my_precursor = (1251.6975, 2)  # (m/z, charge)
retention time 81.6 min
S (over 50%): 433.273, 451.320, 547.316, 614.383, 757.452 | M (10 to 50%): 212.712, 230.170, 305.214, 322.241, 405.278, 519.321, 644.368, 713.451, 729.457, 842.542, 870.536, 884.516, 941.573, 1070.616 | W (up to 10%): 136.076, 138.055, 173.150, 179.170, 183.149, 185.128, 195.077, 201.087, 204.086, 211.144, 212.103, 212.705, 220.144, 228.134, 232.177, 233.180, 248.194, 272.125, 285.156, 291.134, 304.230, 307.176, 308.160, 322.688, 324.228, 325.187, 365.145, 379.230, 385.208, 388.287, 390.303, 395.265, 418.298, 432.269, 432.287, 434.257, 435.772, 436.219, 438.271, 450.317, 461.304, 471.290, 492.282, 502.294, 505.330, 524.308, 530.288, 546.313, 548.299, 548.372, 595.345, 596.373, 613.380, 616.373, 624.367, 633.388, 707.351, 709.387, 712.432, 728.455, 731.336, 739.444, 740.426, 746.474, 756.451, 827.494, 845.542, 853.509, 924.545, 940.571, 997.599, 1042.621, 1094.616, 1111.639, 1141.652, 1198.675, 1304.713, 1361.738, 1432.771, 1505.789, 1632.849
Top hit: [TMTpro]-QNPLLAEAYSNLGNVYK[TMTpro] (0.99)
PTMs: a TMTpro tag on the N-terminus and a TMTpro tag on K17
Molecular formula: C101[13C]14H182N24[15N]4O33
Precursor error: +1.2 ppm
Intensity explained: 81%
Backbone bonds with an ion: 16 of 16
Taxon: Rattus norvegicus
Precursor neutral mass: 2501.380 Da
Order taken from the database: none
Labelled peaks:
451.320: y1
614.383: y2
713.451: y3
827.494: y4
884.516: y5
997.599: y6
1111.639: y7
1198.675: y8
1361.738: y9
1432.771: y10
1632.849: y12
433.273: b1
547.316: b2
644.368: b3
757.452: b4
870.536: b5
941.573: b6
1070.616: b7
1141.652: b8
1304.713: b9
1505.789: b11
596.373: y2-H2O
1094.616: y7-NH3
530.288: b2-NH3
739.444: b4-H2O
740.426: b4-NH3
853.509: b5-NH3
924.545: b6-NH3
405.278: a1
519.321: a2
616.373: a3
729.457: a4
842.542: a5
1042.621: a7
183.149: internal PL-CO
185.128: internal LA
201.087: internal AE
211.144: internal PL
212.103: internal NP
228.134: internal NL
272.125: internal AEA
285.156: internal NLG
324.228: internal PLL
325.187: internal NPL
365.145: internal YSN
385.208: internal LAEA
395.265: internal PLLA
438.271: internal NPLL
524.308: internal PLLAE
595.345: internal PLLAEA
136.076: immonium Y
305.214: tag ion

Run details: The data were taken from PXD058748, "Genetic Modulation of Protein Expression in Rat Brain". The analysed material came from Rattus norvegicus. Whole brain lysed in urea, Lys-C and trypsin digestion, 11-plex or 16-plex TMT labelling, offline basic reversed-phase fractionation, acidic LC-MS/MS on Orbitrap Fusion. Sample conditions: material: whole brain. Enzyme: trypsin. The measurements used Orbitrap Fusion as the mass spectrometer and HCD for fragmentation.